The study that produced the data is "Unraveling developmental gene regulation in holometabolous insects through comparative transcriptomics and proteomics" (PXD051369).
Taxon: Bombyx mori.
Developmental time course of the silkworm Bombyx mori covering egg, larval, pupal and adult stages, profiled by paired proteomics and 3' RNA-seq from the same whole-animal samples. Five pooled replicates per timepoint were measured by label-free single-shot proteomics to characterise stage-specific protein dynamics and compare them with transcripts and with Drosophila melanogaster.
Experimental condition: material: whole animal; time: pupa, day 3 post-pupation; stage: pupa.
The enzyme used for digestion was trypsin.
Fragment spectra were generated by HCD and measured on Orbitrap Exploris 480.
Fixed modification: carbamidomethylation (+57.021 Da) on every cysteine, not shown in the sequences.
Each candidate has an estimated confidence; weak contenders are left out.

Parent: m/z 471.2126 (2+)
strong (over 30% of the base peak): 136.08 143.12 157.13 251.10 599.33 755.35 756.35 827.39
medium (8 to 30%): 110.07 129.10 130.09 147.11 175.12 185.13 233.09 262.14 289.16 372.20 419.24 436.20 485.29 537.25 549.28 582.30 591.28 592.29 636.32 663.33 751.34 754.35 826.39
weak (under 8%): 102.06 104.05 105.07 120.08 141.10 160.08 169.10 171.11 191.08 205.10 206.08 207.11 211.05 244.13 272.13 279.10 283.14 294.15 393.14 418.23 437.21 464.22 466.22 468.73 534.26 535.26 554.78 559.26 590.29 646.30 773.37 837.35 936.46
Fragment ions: 175.12 (y1 +R), 289.16 (y2 +N), 436.20 (y3 +M(+15.99)), 549.28 (y4 +L), 663.33 (y5 +N), 826.39 (y6 +Y), 279.10 (b2 +DY), 393.14 (b3 +N), 372.20 (y3-CH4SO), 485.29 (y4-CH4SO), 599.33 (y5-CH4SO), 646.30 (y5-NH3), 251.10 (a2), 104.05 (imm M), 136.08 (imm Y)
Candidates, best first:
  DYNLM(+15.99)NR | 99%
Modified residues: oxidation on M5 | Elemental formula: C38H60N12O14S | Monoisotopic mass: 940.4073 Da | Share of listed intensity explained: 37% | Backbone bonds with an ion: 6 of 6 | Taxon: Bombyx mori